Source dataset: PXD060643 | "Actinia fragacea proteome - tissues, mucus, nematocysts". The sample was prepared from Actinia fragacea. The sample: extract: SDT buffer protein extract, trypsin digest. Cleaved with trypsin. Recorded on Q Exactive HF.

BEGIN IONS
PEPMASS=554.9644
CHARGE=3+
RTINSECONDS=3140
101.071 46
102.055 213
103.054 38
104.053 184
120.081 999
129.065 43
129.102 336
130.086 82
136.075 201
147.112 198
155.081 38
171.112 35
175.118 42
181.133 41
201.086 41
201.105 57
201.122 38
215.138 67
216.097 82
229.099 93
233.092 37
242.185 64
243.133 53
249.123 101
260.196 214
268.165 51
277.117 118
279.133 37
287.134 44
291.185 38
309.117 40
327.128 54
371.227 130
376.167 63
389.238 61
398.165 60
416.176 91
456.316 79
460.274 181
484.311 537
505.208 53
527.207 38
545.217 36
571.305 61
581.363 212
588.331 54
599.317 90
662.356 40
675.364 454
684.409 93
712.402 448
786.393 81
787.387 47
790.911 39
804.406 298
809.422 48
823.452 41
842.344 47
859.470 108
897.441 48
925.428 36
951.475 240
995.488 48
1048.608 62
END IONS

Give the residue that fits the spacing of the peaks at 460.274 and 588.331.
The two peaks differ by 128.057; this matches glutamine (Q), residue mass 128.059.

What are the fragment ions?
147.112 y1
260.196 y2
389.238 y3
460.274 y4
588.331 y5
675.364 y6
804.406 y7
951.475 y8
242.185 b2
371.227 b3
484.311 b4
581.363 b5
291.185 b5++
712.402 b6
859.470 b7
129.102 y1-H2O
130.086 y1-NH3
571.305 y5-NH3
786.393 y7-H2O
787.387 y7-NH3
456.316 a4
684.409 a6
201.086 AE internal
201.105 PM-CO internal
215.138 LE-CO internal
216.097 SQ internal
229.099 PM internal
243.133 LE internal
249.123 FE-CO internal
277.117 FE internal
287.134 SQA internal
376.167 PMF internal
416.176 ESQA internal
505.208 PMFE internal
101.071 immonium Q
102.055 immonium E
104.053 immonium M
120.081 immonium F

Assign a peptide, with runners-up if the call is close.
KLEIPMFESQAEIK (0.99)